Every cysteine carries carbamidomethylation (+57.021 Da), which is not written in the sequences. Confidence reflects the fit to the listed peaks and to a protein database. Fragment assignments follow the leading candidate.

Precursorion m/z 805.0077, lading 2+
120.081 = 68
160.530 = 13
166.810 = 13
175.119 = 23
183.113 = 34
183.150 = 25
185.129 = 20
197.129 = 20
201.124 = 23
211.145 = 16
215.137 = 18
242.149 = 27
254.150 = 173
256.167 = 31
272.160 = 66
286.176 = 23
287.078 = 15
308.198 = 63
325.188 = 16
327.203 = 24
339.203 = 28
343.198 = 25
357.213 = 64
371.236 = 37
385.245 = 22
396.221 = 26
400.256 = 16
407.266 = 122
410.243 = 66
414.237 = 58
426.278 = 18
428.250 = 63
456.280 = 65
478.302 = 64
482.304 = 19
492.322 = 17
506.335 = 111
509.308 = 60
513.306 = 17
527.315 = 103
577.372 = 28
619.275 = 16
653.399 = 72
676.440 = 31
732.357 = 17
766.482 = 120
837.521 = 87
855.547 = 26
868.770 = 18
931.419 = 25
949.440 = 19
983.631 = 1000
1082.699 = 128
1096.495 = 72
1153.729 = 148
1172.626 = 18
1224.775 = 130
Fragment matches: 120.081 -> imm F, 183.113 -> b(2)-H2O, 183.150 -> internal-PI-CO, 185.129 -> internal-AL, 197.129 -> internal-VP, 201.124 -> b(2), 211.145 -> internal-PI, 242.149 -> internal-AAV, 254.150 -> b(3)-H2O, 256.167 -> internal-ALA, 272.160 -> b(3), 286.176 -> internal-TAL, 308.198 -> internal-PPI, 327.203 -> internal-ALAA, 339.203 -> internal-AAVP, 357.213 -> internal-TALA, 385.245 -> b(4), 407.266 -> internal-VPPI, 456.280 -> b(5), 478.302 -> y(4), 492.322 -> y(9)²⁺, 506.335 -> internal-PPIVV, 509.308 -> b(6)-H2O, 527.315 -> b(6), 577.372 -> y(5), 653.399 -> internal-PPIVVF, 676.440 -> y(6), 983.631 -> y(9), 1082.699 -> y(10), 1153.729 -> y(11), 1224.775 -> y(12)
Peptide: VTALAAVPPIVVFLAK
Match probability: 99%
Competing matches: none in contention
Mods: none
Formula: C79H133N17O18
Bonds covered: 9 of 15
From protein: 4-coumarate--CoA ligase 1-like (LOC113504705, A0A7E5WQ82)
Organism: Trichoplusia ni
Measured neutral mass: 1608.001 Da
Order taken from the database: V1-T2, P8-I10, F13-K16

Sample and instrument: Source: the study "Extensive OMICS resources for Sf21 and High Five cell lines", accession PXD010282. Species in the dataset: Spodoptera frugiperda and Trichoplusia ni. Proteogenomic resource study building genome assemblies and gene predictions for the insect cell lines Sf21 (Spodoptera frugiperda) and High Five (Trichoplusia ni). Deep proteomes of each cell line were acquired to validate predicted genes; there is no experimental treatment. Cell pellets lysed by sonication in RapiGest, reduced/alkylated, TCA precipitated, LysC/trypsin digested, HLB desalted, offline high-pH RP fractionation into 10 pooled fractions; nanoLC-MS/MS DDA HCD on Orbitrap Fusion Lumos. Recorded for this sample: strain: High Five; material: cells; extract: tryptic peptides, high pH reversed-phase prefractionated; method: MaxQuant Andromeda peak list, HCD FTMS. Digestion was done with trypsin. The peak lists were processed by MaxQuant, which moves fragments of known charge to their 1+ m/z.